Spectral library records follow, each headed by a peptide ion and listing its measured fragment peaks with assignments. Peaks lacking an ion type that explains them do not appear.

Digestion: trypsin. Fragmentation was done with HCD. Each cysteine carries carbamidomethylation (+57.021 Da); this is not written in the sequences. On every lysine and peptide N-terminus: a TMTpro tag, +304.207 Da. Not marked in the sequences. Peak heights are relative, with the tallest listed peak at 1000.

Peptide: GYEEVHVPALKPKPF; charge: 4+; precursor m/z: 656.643
102.055:32 Imm-E
110.072:1000 Imm-H
120.081:138 Imm-F
136.076:29 Imm-Y
141.102:15 internal-PA-CO
169.097:34 internal-PA
209.140:66 internal-VH-CO
237.135:58 internal-VH
263.139:28 y2
282.181:15 internal-PAL
305.215:120 tag ion
336.204:14 internal-VHV
362.236:20 b1
502.368:14 internal-KP-CO
510.260:223 b6 2+
525.300:49 b2
530.363:94 internal-KP
546.397:12 internal-LK
559.796:25 b7 2+
612.902:40 y5 2+
654.342:85 b3
669.445:26 y6 2+
704.966:17 y7 2+
714.484:176 internal-PALK
753.489:274 y8 2+
755.387:41 a4
783.385:477 b4
792.494:206 y4
803.025:23 y9 2+
854.458:74 a5
882.453:578 b5
1019.513:48 b6
1118.582:15 b7
Assignment confidence: 99%

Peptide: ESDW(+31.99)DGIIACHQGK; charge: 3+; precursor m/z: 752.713
101.071:97 Imm-Q
110.072:789 Imm-H
185.129:41 internal-IA
266.125:133 internal-HQ
270.102:44 internal-CH-CO
298.097:146 internal-CH
305.214:172 tag ion
369.135:58 internal-ACH
387.234:248 y4 2+
406.263:35 a1
426.155:73 internal-CHQ
434.257:271 b1
451.320:308 y1
458.735:44 y5-NH3 2+
467.249:92 y5 2+
497.193:46 internal-ACHQ
502.768:80 y6 2+
508.342:1000 y2
521.290:68 b2
559.309:67 y7 2+
618.388:87 y3-H2O
619.374:225 y3-NH3
636.318:230 b3
636.400:583 y3
644.357:42 y9 2+
773.459:302 y4
854.386:75 b4
874.900:39 b12 2+
933.489:193 y5
969.412:326 b5
1004.528:247 y6
1026.435:890 b6
1111.523:238 a7
1117.611:88 y7
1139.519:603 b7
1252.602:149 b8
1323.641:130 b9
1483.671:63 b10
Assignment confidence: 90%